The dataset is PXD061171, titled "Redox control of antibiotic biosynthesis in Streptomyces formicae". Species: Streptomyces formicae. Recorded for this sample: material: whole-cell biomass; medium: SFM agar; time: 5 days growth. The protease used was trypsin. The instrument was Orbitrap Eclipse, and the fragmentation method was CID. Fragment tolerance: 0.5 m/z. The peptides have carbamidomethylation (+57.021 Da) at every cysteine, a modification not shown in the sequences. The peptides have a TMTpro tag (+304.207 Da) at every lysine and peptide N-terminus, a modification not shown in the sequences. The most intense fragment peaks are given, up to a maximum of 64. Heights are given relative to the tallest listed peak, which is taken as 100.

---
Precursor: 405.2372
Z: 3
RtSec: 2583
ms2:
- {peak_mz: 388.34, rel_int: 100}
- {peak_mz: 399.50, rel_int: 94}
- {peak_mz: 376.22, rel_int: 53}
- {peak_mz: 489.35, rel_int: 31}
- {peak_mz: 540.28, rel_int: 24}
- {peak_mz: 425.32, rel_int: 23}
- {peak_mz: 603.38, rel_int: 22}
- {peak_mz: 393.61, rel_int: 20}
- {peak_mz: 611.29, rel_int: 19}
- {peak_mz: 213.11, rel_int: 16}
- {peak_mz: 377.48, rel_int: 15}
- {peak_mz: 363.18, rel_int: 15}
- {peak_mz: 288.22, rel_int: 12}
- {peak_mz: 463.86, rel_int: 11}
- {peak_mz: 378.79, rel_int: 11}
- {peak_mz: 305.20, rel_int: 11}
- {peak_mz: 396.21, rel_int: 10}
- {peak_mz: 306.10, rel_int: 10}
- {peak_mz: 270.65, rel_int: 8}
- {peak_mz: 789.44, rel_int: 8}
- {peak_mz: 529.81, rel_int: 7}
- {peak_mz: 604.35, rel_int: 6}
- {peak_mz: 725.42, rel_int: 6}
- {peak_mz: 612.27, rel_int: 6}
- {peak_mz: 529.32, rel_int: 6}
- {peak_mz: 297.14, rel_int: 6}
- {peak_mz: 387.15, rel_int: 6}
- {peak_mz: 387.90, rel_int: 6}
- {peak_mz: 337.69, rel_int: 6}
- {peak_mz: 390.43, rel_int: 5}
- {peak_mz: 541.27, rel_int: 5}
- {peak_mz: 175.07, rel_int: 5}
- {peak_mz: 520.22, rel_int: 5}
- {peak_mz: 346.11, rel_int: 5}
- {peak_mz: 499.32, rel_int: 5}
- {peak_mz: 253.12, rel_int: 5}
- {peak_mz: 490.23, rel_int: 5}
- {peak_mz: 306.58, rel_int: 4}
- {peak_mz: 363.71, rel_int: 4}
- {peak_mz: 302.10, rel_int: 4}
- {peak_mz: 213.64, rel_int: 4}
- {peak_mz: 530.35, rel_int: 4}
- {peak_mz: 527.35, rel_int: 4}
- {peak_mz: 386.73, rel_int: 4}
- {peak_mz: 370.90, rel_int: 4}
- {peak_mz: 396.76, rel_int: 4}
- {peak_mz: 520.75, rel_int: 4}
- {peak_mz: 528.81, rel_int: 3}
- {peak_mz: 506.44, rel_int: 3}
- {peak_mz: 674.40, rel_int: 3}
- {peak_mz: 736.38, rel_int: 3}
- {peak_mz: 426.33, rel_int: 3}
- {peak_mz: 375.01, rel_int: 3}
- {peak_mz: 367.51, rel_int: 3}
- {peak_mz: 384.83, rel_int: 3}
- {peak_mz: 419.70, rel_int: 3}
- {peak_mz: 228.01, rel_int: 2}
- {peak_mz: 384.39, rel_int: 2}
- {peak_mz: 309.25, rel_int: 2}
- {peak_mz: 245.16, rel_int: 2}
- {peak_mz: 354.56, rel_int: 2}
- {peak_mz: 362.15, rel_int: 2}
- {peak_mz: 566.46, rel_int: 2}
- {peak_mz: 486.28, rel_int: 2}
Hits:
1. AINADHIR | 98%
Modified residues: only the fixed ones
Formula: C46[13C]7H89N15[15N]2O15
Calculated mass: 1212.6900 Da
Bond coverage: 6 of 7
Neutral mass: 1212.690 Da
Termini: one end was not made by the enzyme
Peak labels: 213.11 = y3++, 270.65 = y4++, 288.22 = y2, 363.18 = y6++, 376.22 = b1, 399.50 = precursor-H2O+++, 419.70 = y7++, 425.32 = y3, 426.33 = y3 isotope, 463.86 = b6++, 489.35 = b2, 490.23 = b2 isotope, 540.28 = y4, 541.27 = y4 isotope, 603.38 = b3, 604.35 = b3 isotope, 611.29 = y5, 612.27 = y5 isotope, 674.40 = b4, 725.42 = y6, 789.44 = b5